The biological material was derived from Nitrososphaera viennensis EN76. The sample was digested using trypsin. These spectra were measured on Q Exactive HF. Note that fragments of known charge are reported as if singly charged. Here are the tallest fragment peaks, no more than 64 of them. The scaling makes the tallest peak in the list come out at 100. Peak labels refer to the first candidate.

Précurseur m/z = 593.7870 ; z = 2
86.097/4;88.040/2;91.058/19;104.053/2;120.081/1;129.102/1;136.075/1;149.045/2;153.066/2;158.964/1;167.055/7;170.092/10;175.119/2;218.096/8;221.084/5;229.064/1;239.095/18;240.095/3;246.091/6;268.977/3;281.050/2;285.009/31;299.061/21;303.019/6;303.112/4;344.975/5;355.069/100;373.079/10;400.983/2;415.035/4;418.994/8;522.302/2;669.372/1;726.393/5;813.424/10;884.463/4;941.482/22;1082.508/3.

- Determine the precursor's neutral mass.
  In daltons, 1185.559, from (m/z − 1.00728) × 2.

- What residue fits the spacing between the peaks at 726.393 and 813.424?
  Subtraction gives 87.031, which matches the residue mass of serine (S) (87.032).

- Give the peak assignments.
  175.119 = y1 +R | 522.302 = y4 +SLF | 669.372 = y5 +F | 726.393 = y6 +G | 813.424 = y7 +S | 884.463 = y8 +A | 941.482 = y9 +G | 246.091 = b2 +NM | 303.112 = b3 +G | 229.064 = b2-NH3 | 218.096 = a2 | 86.097 = imm L/I | 104.053 = imm M | 120.081 = imm F

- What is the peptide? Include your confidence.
  NMGASGFSLFR
Conf.: high, 99%

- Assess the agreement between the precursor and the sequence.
  The m/z should be 593.7873 in theory, so the error is -0.5 ppm.

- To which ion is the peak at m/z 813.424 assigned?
  Assignment for m/z 813.424: y7, i.e. the last 7 residues (SGFSLFR), charge 1+.

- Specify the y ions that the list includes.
  y1, y4, y5, y6, y7, y8 and y9.